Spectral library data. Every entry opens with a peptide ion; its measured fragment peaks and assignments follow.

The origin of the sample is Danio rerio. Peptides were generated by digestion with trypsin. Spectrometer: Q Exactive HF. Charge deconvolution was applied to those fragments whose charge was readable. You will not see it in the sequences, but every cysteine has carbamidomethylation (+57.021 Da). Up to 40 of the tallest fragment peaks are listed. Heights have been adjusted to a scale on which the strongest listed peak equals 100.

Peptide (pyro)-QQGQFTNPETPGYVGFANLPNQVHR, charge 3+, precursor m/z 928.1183
> 240.099;27 b2
> 245.076;6
> 297.121;6 b3
> 314.147;21 QGQ internal
> 328.152;8 PET internal
> 399.165;7
> 402.115;22
> 425.178;39 b4
> 515.198;25
> 572.246;28 b5
> 586.236;40
> 655.275;10
> 656.264;6 b6-NH3
> 657.272;43
> 673.289;8 b6
> 750.404;47 y6
> 770.350;7
> 863.487;7 y7
> 886.307;7
> 977.529;18 y8
> 985.378;7
> 986.374;13
> 989.507;7 y18-H2O²⁺
> 1020.450;14
> 1048.569;12 y9
> 1084.449;27
> 1098.508;20
> 1166.564;7
> 1197.537;13
> 1252.657;50 y11
> 1269.574;7
> 1310.592;31
> 1340.614;6
> 1351.726;20 y12
> 1668.861;100 y15
> 1769.918;13 y16
> 1836.875;6
> 1854.932;28
> 1996.004;61 y18
> 1998.990;8
P(correct): 0.99

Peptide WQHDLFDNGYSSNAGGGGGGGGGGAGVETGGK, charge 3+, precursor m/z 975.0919
> 204.087;8
> 261.156;19 y3
> 362.201;27 y4
> 491.245;28 y5
> 567.233;5 b4
> 568.223;7
> 590.314;6 y6
> 647.337;28 y7
> 663.280;12 b5-NH3
> 680.319;27 b5
> 718.372;12 y8
> 721.417;6
> 747.369;13
> 775.392;14 y9
> 776.369;9
> 827.387;11 b6
> 832.419;25 y10
> 889.425;21 y11
> 915.423;6
> 932.439;7
> 942.411;14 b7
> 946.444;20 y12
> 966.428;6
> 1003.470;23 y13
> 1004.485;6
> 1060.494;25 y14
> 1095.744;6
> 1113.479;13 b9
> 1114.452;7
> 1117.513;31 y15
> 1119.541;6
> 1174.532;24 y16
> 1175.558;7
> 1231.550;38 y17
> 1276.534;15 b10
> 1277.555;6
> 1288.592;78 y18
> 1290.581;6
> 1359.606;17 y19
> 1948.837;100
P(correct): 0.99

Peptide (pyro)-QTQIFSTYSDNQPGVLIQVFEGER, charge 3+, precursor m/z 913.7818
> 201.124;4
> 213.160;4 VL internal
> 229.118;5
> 230.115;5 TQ internal
> 245.199;4
> 254.150;8 PGV internal
> 297.119;14
> 323.136;41 b3-H2O
> 323.176;4
> 334.140;6 FEG internal
> 341.146;96 b3
> 361.182;13 y3
> 367.233;10 PGVL internal
> 426.236;36 a4
> 454.231;70 b4
> 485.269;4
> 490.221;8 y4
> 541.298;3
> 601.298;30 b5
> 637.293;20 y5
> 689.341;4
> 691.317;7
> 727.400;4 y13-H2O²⁺
> 736.366;26 y6
> 740.358;4
> 754.352;4
> 760.286;4
> 780.331;4
> 832.346;5
> 864.418;52 y7
> 871.417;6
> 977.501;49 y8
> 1047.520;9
> 1090.588;64 y9
> 1135.582;6
> 1138.676;4
> 1164.575;5
> 1246.679;13 y11
> 1343.740;100 y12
> 1828.970;29
P(correct): 0.99